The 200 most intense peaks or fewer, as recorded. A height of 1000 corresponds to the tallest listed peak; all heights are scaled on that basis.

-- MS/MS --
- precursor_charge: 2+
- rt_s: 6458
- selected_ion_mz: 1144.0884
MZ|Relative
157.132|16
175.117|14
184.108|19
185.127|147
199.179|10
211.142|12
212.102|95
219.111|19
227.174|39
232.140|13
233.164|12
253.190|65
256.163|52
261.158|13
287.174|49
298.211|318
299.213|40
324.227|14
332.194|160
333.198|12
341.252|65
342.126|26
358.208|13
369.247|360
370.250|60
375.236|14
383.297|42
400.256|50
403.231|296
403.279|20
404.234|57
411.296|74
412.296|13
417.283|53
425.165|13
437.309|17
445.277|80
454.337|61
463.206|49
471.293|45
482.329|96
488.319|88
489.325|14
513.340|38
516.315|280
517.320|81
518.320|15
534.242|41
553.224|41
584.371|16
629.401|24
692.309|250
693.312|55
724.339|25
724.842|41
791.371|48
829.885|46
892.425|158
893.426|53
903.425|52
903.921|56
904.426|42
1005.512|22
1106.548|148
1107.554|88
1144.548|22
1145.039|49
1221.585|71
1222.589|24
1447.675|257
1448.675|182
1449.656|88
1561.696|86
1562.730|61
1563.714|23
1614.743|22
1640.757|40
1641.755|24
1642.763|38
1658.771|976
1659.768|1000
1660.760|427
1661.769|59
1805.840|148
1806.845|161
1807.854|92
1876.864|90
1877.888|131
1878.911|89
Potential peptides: {"LAIIAFPNPEDTITVGTAGC(+71.04)GR": "likely, 75%"}
Peak labels:
| m/z | ion |
|---|---|
| 157.132 | a2 |
| 175.117 | y1 |
| 184.108 | int PN-CO |
| 185.127 | b2 |
| 199.179 | int II-CO |
| 212.102 | int PN |
| 219.111 | int AF |
| 227.174 | int II |
| 232.140 | y2 |
| 298.211 | b3 |
| 299.213 | b3 isotope |
| 332.194 | int IAF |
| 333.198 | int IAF isotope |
| 342.126 | int PED |
| 369.247 | int AIIA |
| 370.250 | int AIIA isotope |
| 383.297 | a4 |
| 411.296 | b4 |
| 412.296 | b4 isotope |
| 445.277 | int IIAF |
| 454.337 | a5 |
| 463.206 | y4 |
| 482.329 | b5 |
| 534.242 | y5 |
| 553.224 | int PNPED |
| 629.401 | b6 |
| 692.309 | y7 |
| 693.312 | y7 isotope |
| 724.339 | y14++ |
| 724.842 | y14++ isotope |
| 791.371 | y8 |
| 829.885 | y16++ |
| 892.425 | y9 |
| 893.426 | y9 isotope |
| 903.425 | y17++ |
| 903.921 | y17++ isotope |
| 904.426 | y17++ 2nd isotope |
| 1005.512 | y10 |
| 1106.548 | y11 |
| 1107.554 | y11 isotope |
| 1221.585 | y12 |
| 1222.589 | y12 isotope |
| 1447.675 | y14 |
| 1448.675 | y14 isotope |
| 1561.696 | y15 |
| 1640.757 | y16-H2O |
| 1641.755 | y16-H2O isotope |
| 1642.763 | y16-H2O 2nd isotope |
| 1658.771 | y16 |
| 1659.768 | y16 isotope |
| 1660.760 | y16 2nd isotope |
| 1661.769 | y16 3rd isotope |
| 1805.840 | y17 |
| 1806.845 | y17 isotope |
| 1807.854 | y17 2nd isotope |
| 1876.864 | y18 |

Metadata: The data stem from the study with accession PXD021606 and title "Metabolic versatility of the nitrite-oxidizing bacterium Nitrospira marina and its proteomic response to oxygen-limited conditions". Source species: Nitrospira marina Nb-295. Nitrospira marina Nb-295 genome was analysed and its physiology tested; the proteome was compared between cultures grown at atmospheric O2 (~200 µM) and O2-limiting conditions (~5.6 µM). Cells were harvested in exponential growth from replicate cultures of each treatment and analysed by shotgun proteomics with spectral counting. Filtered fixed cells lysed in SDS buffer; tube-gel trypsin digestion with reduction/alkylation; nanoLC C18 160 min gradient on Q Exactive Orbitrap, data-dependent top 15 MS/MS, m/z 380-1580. Experimental condition: strain: Nb-295; material: cells. The protease here was trypsin. Analysis was carried out on Q Exactive.